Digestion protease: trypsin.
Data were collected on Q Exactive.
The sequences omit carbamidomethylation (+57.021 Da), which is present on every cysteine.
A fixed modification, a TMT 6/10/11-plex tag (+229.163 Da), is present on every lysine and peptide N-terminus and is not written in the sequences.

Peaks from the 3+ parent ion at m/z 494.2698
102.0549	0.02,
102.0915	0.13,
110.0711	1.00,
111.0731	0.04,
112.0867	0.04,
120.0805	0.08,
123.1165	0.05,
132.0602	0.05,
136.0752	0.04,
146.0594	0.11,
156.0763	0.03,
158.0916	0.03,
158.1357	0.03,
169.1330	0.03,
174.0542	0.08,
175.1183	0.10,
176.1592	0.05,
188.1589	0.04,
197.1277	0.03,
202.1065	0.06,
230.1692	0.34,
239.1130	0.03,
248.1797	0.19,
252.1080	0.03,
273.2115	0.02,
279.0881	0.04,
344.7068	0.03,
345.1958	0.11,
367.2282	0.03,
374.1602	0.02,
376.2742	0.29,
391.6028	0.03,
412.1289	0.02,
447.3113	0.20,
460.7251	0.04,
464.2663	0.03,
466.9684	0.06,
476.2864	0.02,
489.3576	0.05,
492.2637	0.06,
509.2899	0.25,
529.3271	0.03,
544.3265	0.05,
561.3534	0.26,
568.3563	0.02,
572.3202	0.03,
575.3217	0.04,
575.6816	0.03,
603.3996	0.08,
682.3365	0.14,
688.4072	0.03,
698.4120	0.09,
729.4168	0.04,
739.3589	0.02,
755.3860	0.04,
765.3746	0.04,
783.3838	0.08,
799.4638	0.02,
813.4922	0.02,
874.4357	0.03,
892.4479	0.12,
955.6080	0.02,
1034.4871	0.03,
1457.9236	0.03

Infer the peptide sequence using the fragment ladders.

The precursor sits at m/z 494.2698 with charge 3+, so the neutral mass is 1479.788 Da.

y series, C-terminal residue first, counted from water plus a proton (19.018):
y1 376.2742: +357.2564 = K(+229.16)
y2 447.3113: +71.0371 = A
y3 561.3534: +114.0421 = N
y4 698.4120: +137.0586 = H
y5 799.4638: +101.0518 = T
Mass difference, last y ion to MH+: 681.33 = a stretch that the mass alone does not identify

b ladder, starting at 1.007 for a proton, read from the N-terminus:
b1 345.1958: +344.1885 = D with the terminal +229.16
b2 492.2637: +147.0679 = F
b3 682.3365: +190.0728 = W(+3.99)
b4 783.3838: +101.0473 = T
b6 1034.4871: +251.1033 = possibly H + N (order not shown)
Between the last b ion and the whole peptide (MH+ - H2O): 428.30 = possibly A + K(+229.16) (order not shown)

Calculated mass 1479.788 Da; matched peptide DFW(kyn)THNAK.

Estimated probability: 0.90
Annotated peaks:
- 376.2742: y1
- 447.3113: y2
- 561.3534: y3
- 698.4120: y4
- 799.4638: y5
- 345.1958: b1
- 492.2637: b2
- 682.3365: b3
- 783.3838: b4
- 460.7251: b5²⁺
- 1034.4871: b6
- 544.3265: y3-NH3
- 765.3746: b4-H2O
- 464.2663: a2
- 755.3860: a4
- 239.1130: int TH
- 252.1080: int HN
- 110.0711: H immonium
- 120.0805: F immonium
- 230.1692: intact tag
- 111.0731: H immonium iso1